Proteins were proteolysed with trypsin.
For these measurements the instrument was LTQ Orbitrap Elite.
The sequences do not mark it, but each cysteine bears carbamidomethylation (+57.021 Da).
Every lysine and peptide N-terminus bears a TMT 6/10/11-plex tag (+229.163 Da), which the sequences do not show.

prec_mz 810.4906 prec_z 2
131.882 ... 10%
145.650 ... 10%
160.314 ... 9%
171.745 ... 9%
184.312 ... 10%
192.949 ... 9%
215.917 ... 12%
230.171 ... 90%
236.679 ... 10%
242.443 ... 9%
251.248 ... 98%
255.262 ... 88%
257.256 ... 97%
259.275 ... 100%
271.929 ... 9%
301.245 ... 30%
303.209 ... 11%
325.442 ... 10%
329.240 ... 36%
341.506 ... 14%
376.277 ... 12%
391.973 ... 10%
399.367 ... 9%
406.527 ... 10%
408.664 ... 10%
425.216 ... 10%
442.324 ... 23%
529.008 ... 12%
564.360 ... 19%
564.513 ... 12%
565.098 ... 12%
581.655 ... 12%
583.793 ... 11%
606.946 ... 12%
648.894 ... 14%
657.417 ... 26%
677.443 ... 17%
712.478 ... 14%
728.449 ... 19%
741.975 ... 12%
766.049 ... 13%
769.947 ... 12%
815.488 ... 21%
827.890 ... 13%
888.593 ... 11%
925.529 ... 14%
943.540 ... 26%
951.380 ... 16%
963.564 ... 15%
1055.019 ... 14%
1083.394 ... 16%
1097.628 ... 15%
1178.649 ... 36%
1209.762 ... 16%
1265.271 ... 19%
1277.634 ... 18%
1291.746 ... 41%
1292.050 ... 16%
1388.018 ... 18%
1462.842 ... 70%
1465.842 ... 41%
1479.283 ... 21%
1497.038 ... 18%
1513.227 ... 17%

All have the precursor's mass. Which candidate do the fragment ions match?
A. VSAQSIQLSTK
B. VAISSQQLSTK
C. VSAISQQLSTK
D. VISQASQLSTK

VISQASQLSTK, listed as D. Looking at matched b and y ions, we get 7 for A, 7 for B, 7 for C and 12 for D.

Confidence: 0.99
Fragment ions:
  230.171 whole tag
  301.245 a1
  329.240 b1
  376.277 y1
  442.324 b2
  564.360 y3
  657.417 b4
  677.443 y4
  728.449 b5
  815.488 b6
  925.529 b7-H2O
  943.540 b7
  963.564 y7
  1178.649 y9
  1291.746 y10